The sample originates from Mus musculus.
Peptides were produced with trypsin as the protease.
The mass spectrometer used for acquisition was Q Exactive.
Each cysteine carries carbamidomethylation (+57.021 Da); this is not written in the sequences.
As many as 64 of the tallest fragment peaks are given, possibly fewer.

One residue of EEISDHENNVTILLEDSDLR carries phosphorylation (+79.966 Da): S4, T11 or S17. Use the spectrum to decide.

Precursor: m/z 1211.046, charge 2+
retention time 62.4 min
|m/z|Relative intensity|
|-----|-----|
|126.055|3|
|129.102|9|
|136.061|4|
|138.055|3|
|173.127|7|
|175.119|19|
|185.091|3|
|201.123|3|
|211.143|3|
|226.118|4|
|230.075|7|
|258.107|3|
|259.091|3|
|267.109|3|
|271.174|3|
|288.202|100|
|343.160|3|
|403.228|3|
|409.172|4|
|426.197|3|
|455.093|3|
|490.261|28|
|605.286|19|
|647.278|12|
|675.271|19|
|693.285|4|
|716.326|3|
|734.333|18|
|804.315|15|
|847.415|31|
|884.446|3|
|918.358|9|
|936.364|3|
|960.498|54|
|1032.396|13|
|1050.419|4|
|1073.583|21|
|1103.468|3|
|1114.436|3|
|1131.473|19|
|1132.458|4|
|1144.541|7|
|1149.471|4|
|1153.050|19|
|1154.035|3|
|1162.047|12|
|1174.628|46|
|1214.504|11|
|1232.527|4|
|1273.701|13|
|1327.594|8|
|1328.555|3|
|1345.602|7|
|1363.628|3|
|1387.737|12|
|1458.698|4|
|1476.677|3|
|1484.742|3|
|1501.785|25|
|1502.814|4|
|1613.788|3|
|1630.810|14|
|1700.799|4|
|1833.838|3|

Assigned site S4: EEIS(+79.97)DHENNVTILLEDSDLR. The evidence from y_10 at 1174.628, y_13 at 1501.785 and y_14 at 1630.810 fits S4 and not T11. For y_7 at 847.415, y_8 at 960.498 and y_10 at 1174.628, S4 gives a match and placement on S17 gives none.

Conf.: almost certain
Explained peaks: [(175.119, "y_1"), (288.202, "y_2"), (403.228, "y_3"), (490.261, "y_4"), (605.286, "y_5"), (734.333, "y_6"), (847.415, "y_7"), (960.498, "y_8"), (1073.583, "y_9"), (1174.628, "y_10"), (1273.701, "y_11"), (1387.737, "y_12"), (1501.785, "y_13"), (1630.810, "y_14"), (884.446, "y_15++"), (259.091, "b_2"), (271.174, "y_2-NH3"), (716.326, "y_6-H2O"), (1484.742, "y_13-NH3"), (1613.788, "y_14-NH3"), (693.285, "b_6-H3PO4"), (936.364, "b_8-H3PO4"), (1050.419, "b_9-H3PO4"), (1149.471, "b_10-H3PO4"), (1476.677, "b_13-H3PO4"), (1833.838, "b_16-H3PO4"), (1162.047, "precursor-H3PO4++"), (173.127, "internal VT-CO"), (201.123, "internal VT"), (267.109, "internal HE")]